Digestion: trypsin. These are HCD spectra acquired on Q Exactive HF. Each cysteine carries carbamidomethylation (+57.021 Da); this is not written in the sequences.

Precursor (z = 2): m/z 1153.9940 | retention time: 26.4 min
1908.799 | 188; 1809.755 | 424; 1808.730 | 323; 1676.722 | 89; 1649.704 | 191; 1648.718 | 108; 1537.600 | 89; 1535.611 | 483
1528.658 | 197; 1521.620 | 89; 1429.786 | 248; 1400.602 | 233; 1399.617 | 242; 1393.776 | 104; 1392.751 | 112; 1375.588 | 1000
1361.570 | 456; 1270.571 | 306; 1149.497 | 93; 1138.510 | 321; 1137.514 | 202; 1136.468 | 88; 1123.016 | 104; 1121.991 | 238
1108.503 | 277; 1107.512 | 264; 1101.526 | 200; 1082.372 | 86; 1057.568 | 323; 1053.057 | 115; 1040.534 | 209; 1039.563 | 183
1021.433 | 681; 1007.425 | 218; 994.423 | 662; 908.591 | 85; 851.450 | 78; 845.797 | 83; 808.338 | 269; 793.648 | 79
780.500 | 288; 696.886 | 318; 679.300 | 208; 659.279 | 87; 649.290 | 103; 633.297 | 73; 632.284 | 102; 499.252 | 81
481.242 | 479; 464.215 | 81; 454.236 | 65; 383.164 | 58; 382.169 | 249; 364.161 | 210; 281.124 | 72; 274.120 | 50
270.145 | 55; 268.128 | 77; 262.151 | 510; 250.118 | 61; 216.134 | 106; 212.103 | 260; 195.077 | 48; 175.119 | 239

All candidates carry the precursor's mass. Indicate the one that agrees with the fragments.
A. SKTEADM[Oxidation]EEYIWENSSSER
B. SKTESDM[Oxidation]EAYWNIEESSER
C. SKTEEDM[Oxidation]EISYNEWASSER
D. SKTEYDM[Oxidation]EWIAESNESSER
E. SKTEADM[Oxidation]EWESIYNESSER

The peptide is SKTEADM[Oxidation]EEYIWENSSSER (A).

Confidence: near certain
Matched peaks: 175.119: y1, 216.134: b2, 499.252: b5-H2O, 632.284: b6, 679.300: y6, 808.338: y7, 994.423: y8, 1107.512: y9, 1121.991: precursor-CH4SO^2, 1136.468: b10-CH4SO, 1270.571: y10, 1399.617: y11, 1528.658: y12